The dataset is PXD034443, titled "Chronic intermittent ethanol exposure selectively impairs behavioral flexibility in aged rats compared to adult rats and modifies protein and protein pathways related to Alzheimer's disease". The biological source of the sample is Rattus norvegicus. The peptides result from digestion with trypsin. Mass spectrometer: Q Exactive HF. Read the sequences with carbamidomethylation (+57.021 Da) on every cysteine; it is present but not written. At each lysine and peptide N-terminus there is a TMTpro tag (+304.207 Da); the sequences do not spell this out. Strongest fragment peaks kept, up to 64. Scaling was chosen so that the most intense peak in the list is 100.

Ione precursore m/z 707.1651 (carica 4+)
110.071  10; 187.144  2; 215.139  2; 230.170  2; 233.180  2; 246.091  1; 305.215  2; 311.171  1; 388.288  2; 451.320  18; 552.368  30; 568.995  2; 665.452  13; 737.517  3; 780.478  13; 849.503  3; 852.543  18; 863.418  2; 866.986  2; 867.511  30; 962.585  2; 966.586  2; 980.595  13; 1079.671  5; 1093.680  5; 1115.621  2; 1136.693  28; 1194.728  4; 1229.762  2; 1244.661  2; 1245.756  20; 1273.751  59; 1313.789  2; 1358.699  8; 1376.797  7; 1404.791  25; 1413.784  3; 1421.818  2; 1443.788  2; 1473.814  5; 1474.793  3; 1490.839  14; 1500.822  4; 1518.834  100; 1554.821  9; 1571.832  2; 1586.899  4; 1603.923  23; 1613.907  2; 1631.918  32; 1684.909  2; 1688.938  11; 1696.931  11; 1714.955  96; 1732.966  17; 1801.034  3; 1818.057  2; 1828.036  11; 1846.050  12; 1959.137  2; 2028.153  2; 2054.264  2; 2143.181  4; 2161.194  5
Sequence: KN[+0.9840]GGLGHMNITLLSDLTK (prob. 99%)
Mods: deamidation on N2 | Intensity explained: 88% | Backbone bonds with an ion: 16 of 17 | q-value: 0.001 | Protein match: Thioredoxin-dependent peroxide reductase, mitochondrial (Prdx3, Q9Z0V6) | Protein positions: 150-167 | Organism: Rattus norvegicus | Neutral mass: 2824.631 Da
Interpreted peaks:
1518.834,b9
1714.955,b11-18
1273.751,b7
1631.918,b10
552.368,y2
867.511,y5
1136.693,b6
1404.791,b8
1603.923,a10
1245.756,a7
451.320,y1
852.543,b2
1732.966,b11
1490.839,a9
665.452,y3
780.478,y4
980.595,y6
1846.050,b12
1828.036,b12-18
110.071,H immonium
1376.797,a8
1093.680,y7
1079.671,b5
2161.194,b15
1500.822,b9-18
1194.728,y8
2143.181,b15-18
849.503,y5-18
737.517,b1
305.215,intact tag
1613.907,b10-18
1959.137,b13
215.139,internal-IT
866.986,b11^2
962.585,y6-18
2028.153,b14-18
1818.057,a12
187.144,internal-IT-28
966.586,b4
246.091,internal-MN